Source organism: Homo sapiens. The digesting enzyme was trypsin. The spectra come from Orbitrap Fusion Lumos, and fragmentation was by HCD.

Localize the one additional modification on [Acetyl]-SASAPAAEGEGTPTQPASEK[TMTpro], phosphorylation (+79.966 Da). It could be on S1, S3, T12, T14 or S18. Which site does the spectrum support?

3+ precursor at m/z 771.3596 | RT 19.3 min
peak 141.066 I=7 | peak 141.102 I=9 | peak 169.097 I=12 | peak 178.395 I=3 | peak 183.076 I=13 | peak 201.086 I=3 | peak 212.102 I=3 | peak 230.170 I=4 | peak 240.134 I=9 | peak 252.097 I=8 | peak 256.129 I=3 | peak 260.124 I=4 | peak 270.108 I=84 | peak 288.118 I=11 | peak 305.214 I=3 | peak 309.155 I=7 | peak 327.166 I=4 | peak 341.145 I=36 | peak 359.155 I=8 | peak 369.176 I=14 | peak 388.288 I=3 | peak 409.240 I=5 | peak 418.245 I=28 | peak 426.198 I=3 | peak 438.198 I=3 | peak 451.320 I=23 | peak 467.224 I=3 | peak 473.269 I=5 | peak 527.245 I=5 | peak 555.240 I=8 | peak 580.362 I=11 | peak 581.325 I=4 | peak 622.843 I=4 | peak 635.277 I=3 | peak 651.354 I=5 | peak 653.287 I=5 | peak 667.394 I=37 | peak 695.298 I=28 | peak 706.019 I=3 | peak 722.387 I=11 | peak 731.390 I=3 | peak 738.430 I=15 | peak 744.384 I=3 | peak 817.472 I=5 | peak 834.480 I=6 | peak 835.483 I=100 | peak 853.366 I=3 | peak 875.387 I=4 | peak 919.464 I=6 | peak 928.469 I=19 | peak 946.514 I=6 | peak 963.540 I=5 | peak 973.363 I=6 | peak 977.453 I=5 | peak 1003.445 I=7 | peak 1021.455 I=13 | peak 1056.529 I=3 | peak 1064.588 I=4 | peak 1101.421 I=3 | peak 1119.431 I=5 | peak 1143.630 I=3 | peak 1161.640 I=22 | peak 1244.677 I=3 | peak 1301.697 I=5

y(8)++ at 581.325, y(7) at 1064.588 and y(8) at 1161.640: consistent with T12, not with T14. T12 fits y(5)++ at 418.245, y(3) at 667.394 and y(5) at 835.483; the alternative, S18, fails to. The fragment evidence, b(3) at 288.118, b(4) at 359.155 and b(6) at 527.245, agrees with T12 but not with S3. The position is T12, as in [Acetyl]-SASAPAAEGEGT[Phospho]PTQPASEK[TMTpro].

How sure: 99%
Peak assignments:
mz,ion
141.102,internal-AP-CO
169.097,internal-AP
183.076,b(2)-H2O
201.086,b(2)
240.134,internal-APA
256.129,internal-SAP
260.124,a(3)
270.108,b(3)-H2O
288.118,b(3)
305.214,tag ion
309.155,internal-PTQ-H2O
327.166,internal-PTQ
341.145,b(4)-H2O
359.155,b(4)
369.176,internal-PAAE
409.240,y(5)-H2O++
418.245,y(5)++
426.198,internal-PAAEG
438.198,b(5)-H2O
451.320,y(1)
473.269,y(6)-H2O++
527.245,b(6)
555.240,internal-PAAEGE
580.362,y(2)
581.325,y(8)++
622.843,y(9)-H3PO4++
651.354,y(10)-H3PO4++
667.394,y(3)
738.430,y(4)
744.384,y(12)-H3PO4++
817.472,y(5)-H2O
835.483,y(5)
928.469,y(16)-H3PO4++
946.514,y(6)-NH3
963.540,y(6)
977.453,y(16)++
1064.588,y(7)
1143.630,y(8)-H2O
1161.640,y(8)
1244.677,y(9)-H3PO4
1301.697,y(10)-H3PO4